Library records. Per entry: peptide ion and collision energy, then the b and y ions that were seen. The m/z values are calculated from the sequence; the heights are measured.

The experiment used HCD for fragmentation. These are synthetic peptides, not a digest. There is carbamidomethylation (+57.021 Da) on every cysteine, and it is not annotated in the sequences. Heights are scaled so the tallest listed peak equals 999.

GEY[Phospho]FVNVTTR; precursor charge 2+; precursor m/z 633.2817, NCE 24
175.1190:90 [y1];187.0713:250 [b2];276.1666:130 [y2];377.2143:769 [y3];430.1010:599 [b3];476.2827:280 [y4];540.2497:100 [y8 2+];577.1694:370 [b4];590.3256:999 [y5];604.7710:60 [y9 2+];
676.2378:320 [b5];689.3940:460 [y6];790.2808:90 [b6];836.4625:500 [y7];889.3492:270 [b7];990.3969:40 [b8];1079.4922:529 [y8]

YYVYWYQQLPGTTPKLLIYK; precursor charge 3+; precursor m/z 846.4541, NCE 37
147.1128:100 [y1];310.1761:180 [y2];327.1339:999 [b2];423.2602:50 [y3];426.2024:220 [b3];437.7917:10 [y7 2+];536.3442:60 [y4];589.2657:50 [b4];615.8765:140 [y11 2+];649.4283:50 [y5];
672.4185:30 [y12 2+];775.3450:40 [b5];874.5760:170 [y7];882.0087:10 [y15 2+];938.4083:10 [b6];975.6237:50 [y8];1076.6714:10 [y9];1133.6929:40 [y10];1230.7456:519 [y11];1343.8297:60 [y12];
1471.8883:20 [y13]

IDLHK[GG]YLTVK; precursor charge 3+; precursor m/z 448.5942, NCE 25
147.1128:60 [y1];229.1183:90 [b2];246.1812:20 [y2];347.2289:40 [y3];361.2032:10 [b5 2+];433.2607:30 [y6 2+];442.7349:10 [b6 2+];460.3130:30 [y4];479.2613:10 [b4];501.7902:120 [y7 2+];
549.8007:20 [b8 2+];558.3322:230 [y8 2+];615.8457:999 [y9 2+];623.3763:50 [y5];865.5142:50 [y6];884.4625:20 [b6]

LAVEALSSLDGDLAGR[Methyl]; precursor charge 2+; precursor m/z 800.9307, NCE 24
185.1284:90 [b2];189.1346:20 [y1];246.1561:110 [y2];284.1969:90 [b3];317.1932:70 [y3];413.2395:110 [b4];430.2773:50 [y4];484.2766:340 [b5];545.3042:130 [y5];594.8146:10 [y12 2+];
597.3607:340 [b6];602.3256:110 [y6];659.3359:80 [y13 2+];684.3926:160 [b7];708.8701:140 [y14 2+];717.3526:809 [y7];771.4247:90 [b8];830.4366:390 [y8];884.5088:90 [b9];917.4687:549 [y9];
1004.5007:999 [y10];1056.5571:30 [b11];1117.5848:380 [y11];1171.5841:20 [b12];1188.6219:200 [y12];1284.6682:10 [b13];1317.6644:90 [y13];1355.7053:30 [b14];1416.7329:10 [y14]

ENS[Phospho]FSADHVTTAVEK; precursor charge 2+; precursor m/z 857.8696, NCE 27
147.1128:589 [y1];276.1554:799 [y2];375.2238:519 [y3];411.0912:160 [b3];446.2609:430 [y4];547.3086:460 [y5];579.2935:390 [y11 2+];648.3563:949 [y6];652.8277:999 [y12 2+];736.3268:619 [y13 2+];
747.4247:589 [y7];793.3483:160 [y14 2+];884.4836:809 [y8];999.5106:809 [y9];1070.5476:829 [y10];1157.5797:949 [y11];1304.6481:340 [y12]

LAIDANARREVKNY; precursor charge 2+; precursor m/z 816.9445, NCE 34
185.1284:254 [b2];296.1241:73 [y2];298.2125:36 [b3];413.2395:54 [b4];424.2191:91 [y3];491.2831:18 [b9 2+];518.2883:36 [y8 2+];555.8044:109 [b10 2+];575.3098:18 [y9 2+];605.3386:18 [b11 2+];
610.8284:999 [y10 2+];668.3419:54 [y11 2+];669.3860:272 [b12 2+];724.8839:36 [y12 2+];726.4075:109 [b13 2+];760.4024:36 [y13 2+];808.4312:472 [y6];825.4577:36 [b8];1209.6698:18 [b11]

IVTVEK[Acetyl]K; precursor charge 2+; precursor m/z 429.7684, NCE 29
147.1128:90 [y1];213.1598:220 [b2];314.2074:20 [b3];317.2183:320 [y2];446.2609:230 [y3];545.3293:140 [y4];646.3770:999 [y5];745.4454:180 [y6]

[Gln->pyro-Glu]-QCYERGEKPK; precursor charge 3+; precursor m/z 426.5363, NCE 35
147.1128:210 [y1];244.1656:989 [y2];272.0699:569 [b2];357.7165:270 [y6 2+];372.2605:90 [y3];422.2378:569 [y7 2+];435.1333:40 [b3];503.7694:999 [y8 2+];558.3246:50 [y5];583.7848:80 [y9 2+];
777.2985:20 [b6];906.3411:90 [b7];1034.4360:30 [b8]

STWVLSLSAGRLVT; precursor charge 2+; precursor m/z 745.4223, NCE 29
120.0655:60 [y1];189.0870:90 [b2];219.1339:120 [y2];375.1663:719 [b3];474.2347:629 [b4];488.3191:70 [y4];545.3406:360 [y5];579.8170:400 [b11 2+];587.3188:180 [b5];616.3777:330 [y6];
636.3589:50 [b12 2+];674.3508:80 [b6];703.4097:849 [y7];787.4349:30 [b7];816.4938:380 [y8];874.4669:20 [b8];903.5258:999 [y9];1016.6099:799 [y10];1115.6783:230 [y11];1158.6266:160 [b11];
1271.7107:250 [b12];1301.7576:40 [y12];1370.7791:20 [b13]

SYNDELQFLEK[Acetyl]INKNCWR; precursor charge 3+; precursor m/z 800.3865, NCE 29
175.1190:80 [y1];251.1026:380 [b2];361.1983:50 [y2];365.1456:60 [b3];439.2085:30 [y6 2+];480.1725:80 [b4];495.7505:10 [y7 2+];521.2289:70 [y3];580.8033:90 [y8 2+];609.2151:40 [b5];
635.2719:180 [y4];645.3246:120 [y9 2+];701.8666:220 [y10 2+];722.2991:30 [b6];763.3668:90 [y5];775.4008:569 [y11 2+];839.4301:589 [y12 2+];877.4097:320 [y6];895.9722:619 [y13 2+];960.4935:340 [y14 2+];
990.4938:200 [y7];1018.0069:490 [y15 2+];1075.0284:999 [y16 2+];1160.5994:180 [y8];1289.6420:190 [y9];1402.7260:100 [y10];1549.7944:70 [y11];1677.8530:10 [y12]

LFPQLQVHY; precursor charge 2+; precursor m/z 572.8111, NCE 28
261.1598:80 [b2];319.1401:30 [y2];418.2085:10 [y3];442.7349:999 [y7 2+];516.2691:40 [y8 2+];546.2671:20 [y4];659.3511:50 [y5];787.4097:20 [y6];884.4625:200 [y7]

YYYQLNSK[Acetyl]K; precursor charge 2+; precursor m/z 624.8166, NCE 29
147.1128:180 [y1];317.2183:170 [y2];327.1339:549 [b2];404.2504:190 [y3];461.7533:40 [y7 2+];490.1973:30 [b3];518.2933:310 [y4];631.3774:420 [y5];759.4359:180 [y6];922.4993:999 [y7];
1085.5626:190 [y8]

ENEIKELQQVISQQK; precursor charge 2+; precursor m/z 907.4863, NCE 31
147.1128:90 [y1];244.0928:220 [b2];275.1714:240 [y2];373.1354:879 [b3];403.2299:120 [y3];486.2195:170 [b4];490.2620:999 [y4];556.7828:90 [b9 2+];603.3461:450 [y5];606.3170:70 [b10 2+];
614.3144:70 [b5];664.8802:280 [y11 2+];702.4145:280 [y6];721.4223:250 [y12 2+];743.3570:240 [b6];785.9436:100 [y13 2+];830.4730:250 [y7];842.9650:110 [y14 2+];856.4411:210 [b7];958.5316:340 [y8];
984.4996:110 [b8];1071.6157:410 [y9];1112.5582:100 [b9];1200.6583:509 [y10];1211.6266:170 [b10];1324.7107:100 [b11];1328.7533:460 [y11];1411.7427:30 [b12];1441.8373:70 [y12]

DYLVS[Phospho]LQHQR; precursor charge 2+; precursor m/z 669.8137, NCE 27
175.1190:190 [y1];279.0975:999 [b2];303.1775:230 [y2];392.1816:809 [b3];424.6924:140 [y6 2+];440.2365:340 [y3];474.2266:110 [y7 2+];491.2500:110 [b4];530.7686:350 [y8 2+];568.2950:390 [y4];
612.3003:480 [y9 2+];681.3791:180 [y5];848.3774:699 [y6];947.4459:220 [y7];1060.5299:60 [y8]